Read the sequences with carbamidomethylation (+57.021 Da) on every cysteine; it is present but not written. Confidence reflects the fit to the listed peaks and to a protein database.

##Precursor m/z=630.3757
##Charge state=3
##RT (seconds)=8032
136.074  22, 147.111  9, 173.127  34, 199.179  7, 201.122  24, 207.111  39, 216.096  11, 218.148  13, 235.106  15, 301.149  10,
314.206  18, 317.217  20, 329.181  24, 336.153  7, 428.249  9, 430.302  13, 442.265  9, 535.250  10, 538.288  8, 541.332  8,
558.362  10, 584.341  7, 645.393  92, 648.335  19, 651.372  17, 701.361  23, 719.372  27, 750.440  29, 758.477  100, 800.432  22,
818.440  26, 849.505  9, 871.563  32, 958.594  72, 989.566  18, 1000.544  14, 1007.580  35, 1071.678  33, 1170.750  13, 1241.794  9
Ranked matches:
1. AYTAQIAVLSILSQIVAK (very high)
Mods: none
Elemental formula: C87H149N21O25
Error: +1.0 ppm
Intensity explained: 80%
Cleavages seen: 15 of 17
Protein: Glutamine--fructose-6-phosphate aminotransferase [isomerizing] (glmS, P64227)
Location: 402-419
Protein's organism: Staphylococcus aureus
Order not shown by the fragments: A1-Y2, A4-Q5
Marked peaks:
147.111	y1 +K
218.148	y2 +A
317.217	y3 +V
430.302	y4 +I
558.362	y5 +Q
645.393	y6 +S
758.477	y7 +L
871.563	y8 +I
958.594	y9 +S
1071.678	y10 +L
1170.750	y11 +V
1241.794	y12 +A
235.106	b2 +AY
336.153	b3 +T
535.250	b5 +AQ
648.335	b6 +I
719.372	b7 +A
818.440	b8 +V
201.122	y2-NH3
541.332	y5-NH3
701.361	b7-H2O
800.432	b8-H2O
1000.544	b10-H2O
207.111	a2
216.096	internal SQ
301.149	internal TAQ
329.181	internal LSQ
428.249	internal SQIV
442.265	internal ILSQ
136.074	imm(Y)
Likely co-fragmented peptide: SLLISAEAVGTVVLDYLK [z=3] - b3 314.206, y4 538.288, y5 651.372, y6 750.440, y7 849.505, y9 1007.580

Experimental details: This sample is of Staphylococcus aureus origin. Peptides were produced with trypsin as the protease. Note that the instrument was Orbitrap Fusion Lumos.